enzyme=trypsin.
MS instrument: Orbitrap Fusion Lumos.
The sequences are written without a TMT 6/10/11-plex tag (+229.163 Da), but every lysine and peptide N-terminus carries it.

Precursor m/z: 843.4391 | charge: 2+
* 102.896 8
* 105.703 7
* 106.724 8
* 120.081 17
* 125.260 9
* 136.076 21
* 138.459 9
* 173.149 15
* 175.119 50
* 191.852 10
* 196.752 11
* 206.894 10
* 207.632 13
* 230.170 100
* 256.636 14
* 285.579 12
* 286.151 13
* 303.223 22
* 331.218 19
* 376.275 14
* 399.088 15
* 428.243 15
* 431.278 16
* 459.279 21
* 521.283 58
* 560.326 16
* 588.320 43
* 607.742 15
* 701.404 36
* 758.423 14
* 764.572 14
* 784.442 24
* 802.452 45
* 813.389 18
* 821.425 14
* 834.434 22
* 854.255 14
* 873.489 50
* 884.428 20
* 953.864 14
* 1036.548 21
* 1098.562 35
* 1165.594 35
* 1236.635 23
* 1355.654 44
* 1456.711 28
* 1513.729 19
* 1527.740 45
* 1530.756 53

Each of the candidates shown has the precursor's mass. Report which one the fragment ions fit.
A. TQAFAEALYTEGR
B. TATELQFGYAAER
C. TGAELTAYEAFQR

Candidate C. Count of matched b and y ions: 4 for A, 5 for B and 15 for C.

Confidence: 0.99
Identified fragments:
- intact tag, 230.170
- y4, 521.283
- y1, 175.119
- b7, 873.489
- b6, 802.452
- y12, 1355.654
- b4, 588.320
- b5, 701.404
- b9, 1165.594
- y9, 1098.562
- b6-H2O, 784.442
- b10, 1236.635
- a1, 303.223
- precursor-H2O(2+), 834.434
- Imm-Y, 136.076
- b8, 1036.548
- b3, 459.279
- y7, 884.428
- b1, 331.218
- y6, 813.389
- Imm-F, 120.081
- a4, 560.326
- a3, 431.278
- y2-NH3, 286.151